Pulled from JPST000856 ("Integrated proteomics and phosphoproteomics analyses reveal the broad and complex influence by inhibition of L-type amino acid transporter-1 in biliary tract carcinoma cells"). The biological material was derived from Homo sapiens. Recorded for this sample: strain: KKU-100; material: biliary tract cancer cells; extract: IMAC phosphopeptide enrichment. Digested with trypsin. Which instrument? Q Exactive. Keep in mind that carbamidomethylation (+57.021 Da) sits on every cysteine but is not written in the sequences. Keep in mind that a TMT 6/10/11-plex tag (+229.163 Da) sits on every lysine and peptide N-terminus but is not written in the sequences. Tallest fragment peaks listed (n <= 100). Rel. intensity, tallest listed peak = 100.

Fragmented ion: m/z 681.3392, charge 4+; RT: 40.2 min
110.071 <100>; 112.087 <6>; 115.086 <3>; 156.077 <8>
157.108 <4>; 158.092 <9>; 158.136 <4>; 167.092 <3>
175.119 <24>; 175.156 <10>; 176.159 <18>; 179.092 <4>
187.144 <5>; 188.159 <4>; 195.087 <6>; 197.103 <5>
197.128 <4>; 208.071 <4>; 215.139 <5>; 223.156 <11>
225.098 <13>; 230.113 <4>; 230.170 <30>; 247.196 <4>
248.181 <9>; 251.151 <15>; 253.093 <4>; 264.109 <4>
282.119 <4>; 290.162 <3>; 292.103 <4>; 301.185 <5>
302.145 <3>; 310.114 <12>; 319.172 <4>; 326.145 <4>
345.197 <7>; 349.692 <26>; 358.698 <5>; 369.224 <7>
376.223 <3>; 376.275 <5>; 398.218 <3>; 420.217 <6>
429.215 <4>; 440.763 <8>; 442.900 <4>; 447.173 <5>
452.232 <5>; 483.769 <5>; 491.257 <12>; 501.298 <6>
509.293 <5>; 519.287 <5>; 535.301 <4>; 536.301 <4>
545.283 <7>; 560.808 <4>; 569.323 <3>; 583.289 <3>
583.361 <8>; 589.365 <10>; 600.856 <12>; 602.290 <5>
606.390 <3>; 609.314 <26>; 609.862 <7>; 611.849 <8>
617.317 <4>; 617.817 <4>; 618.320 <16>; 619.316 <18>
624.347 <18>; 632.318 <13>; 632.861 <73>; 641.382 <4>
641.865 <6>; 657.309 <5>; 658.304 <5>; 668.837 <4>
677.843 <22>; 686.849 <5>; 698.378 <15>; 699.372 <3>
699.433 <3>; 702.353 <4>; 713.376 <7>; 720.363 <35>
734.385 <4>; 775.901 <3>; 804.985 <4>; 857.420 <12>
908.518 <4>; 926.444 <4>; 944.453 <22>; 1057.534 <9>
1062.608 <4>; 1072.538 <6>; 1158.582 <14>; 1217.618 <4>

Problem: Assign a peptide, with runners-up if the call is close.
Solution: DRQS[Phospho]PLHGNHITISHTQATGSR
Match confidence: 0.95
Next best: none

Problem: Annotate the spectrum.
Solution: [(175.119, "y1"), (319.172, "y3"), (420.217, "y4"), (491.257, "y5"), (619.316, "y6"), (720.363, "y7"), (857.420, "y8"), (429.215, "y8²⁺"), (944.453, "y9"), (1057.534, "y10"), (1158.582, "y11"), (345.197, "b1"), (501.298, "b2"), (251.151, "b2²⁺"), (157.108, "y1-H2O"), (158.092, "y1-NH3"), (302.145, "y3-NH3"), (602.290, "y6-NH3"), (702.353, "y7-H2O"), (926.444, "y9-H2O"), (698.378, "b4-H3PO4"), (349.692, "b4-H3PO4²⁺"), (398.218, "b5-H3PO4²⁺"), (908.518, "b6-H3PO4"), (230.113, "internal-ATG"), (326.145, "internal-SHT"), (110.071, "immonium H"), (112.087, "immonium R-NH3"), (230.170, "tag ion")]